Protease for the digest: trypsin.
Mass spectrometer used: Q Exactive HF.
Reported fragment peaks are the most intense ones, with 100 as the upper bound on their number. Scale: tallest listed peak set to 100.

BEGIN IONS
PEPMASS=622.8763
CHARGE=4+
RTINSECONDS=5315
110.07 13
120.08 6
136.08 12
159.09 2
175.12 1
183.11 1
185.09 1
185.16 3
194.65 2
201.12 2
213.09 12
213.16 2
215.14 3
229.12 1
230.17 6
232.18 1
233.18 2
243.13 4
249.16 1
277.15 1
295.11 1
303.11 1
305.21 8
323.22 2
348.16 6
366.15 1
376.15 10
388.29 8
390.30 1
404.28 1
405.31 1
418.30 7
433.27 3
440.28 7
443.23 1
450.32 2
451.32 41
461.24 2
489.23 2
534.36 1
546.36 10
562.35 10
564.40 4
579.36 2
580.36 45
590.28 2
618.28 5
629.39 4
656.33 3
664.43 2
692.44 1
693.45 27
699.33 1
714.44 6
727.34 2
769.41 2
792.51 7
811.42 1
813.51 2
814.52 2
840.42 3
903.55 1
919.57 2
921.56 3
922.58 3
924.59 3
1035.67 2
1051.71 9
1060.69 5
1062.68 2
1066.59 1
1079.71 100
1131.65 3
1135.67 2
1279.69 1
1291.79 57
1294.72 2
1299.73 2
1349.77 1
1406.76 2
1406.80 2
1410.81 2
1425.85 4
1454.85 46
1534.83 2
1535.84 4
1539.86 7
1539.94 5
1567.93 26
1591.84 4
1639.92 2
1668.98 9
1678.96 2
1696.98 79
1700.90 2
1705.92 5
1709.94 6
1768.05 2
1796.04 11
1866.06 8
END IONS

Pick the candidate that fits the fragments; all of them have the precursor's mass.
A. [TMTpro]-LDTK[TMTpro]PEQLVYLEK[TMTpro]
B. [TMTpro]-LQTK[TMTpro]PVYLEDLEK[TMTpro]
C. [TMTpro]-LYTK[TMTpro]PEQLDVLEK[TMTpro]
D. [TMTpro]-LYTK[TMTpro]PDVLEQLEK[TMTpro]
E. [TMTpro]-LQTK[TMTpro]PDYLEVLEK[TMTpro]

It's E: [TMTpro]-LQTK[TMTpro]PDYLEVLEK[TMTpro].

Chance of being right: 99%
Peaks accounted for: 451.32 -> y1 | 580.36 -> y2 | 693.45 -> y3 | 792.51 -> y4 | 921.56 -> y5 | 418.30 -> b1 | 546.36 -> b2 | 1079.71 -> b4 | 1291.79 -> b6 | 1454.85 -> b7 | 1567.93 -> b8 | 1696.98 -> b9 | 1796.04 -> b10 | 562.35 -> y2-H2O | 903.55 -> y5-H2O | 1294.72 -> y8-H2O | 629.39 -> b3-H2O | 1062.68 -> b4-NH3 | 1678.96 -> b9-H2O | 390.30 -> a1 | 1051.71 -> a4 | 1539.94 -> a8 | 1668.98 -> a9 | 1768.05 -> a10 | 185.09 -> PD-CO internal | 185.16 -> VL-CO internal | 201.12 -> EV-CO internal | 213.09 -> PD internal | 213.16 -> VL internal | 215.14 -> LE-CO internal | 229.12 -> EV internal | 243.13 -> LE internal | 249.16 -> YL-CO internal | 277.15 -> YL internal | 376.15 -> PDY internal | 489.23 -> PDYL internal | 534.36 -> TK[TMTpro] internal | 618.28 -> PDYLE internal | 136.08 -> Y immonium | 305.21 -> tag ion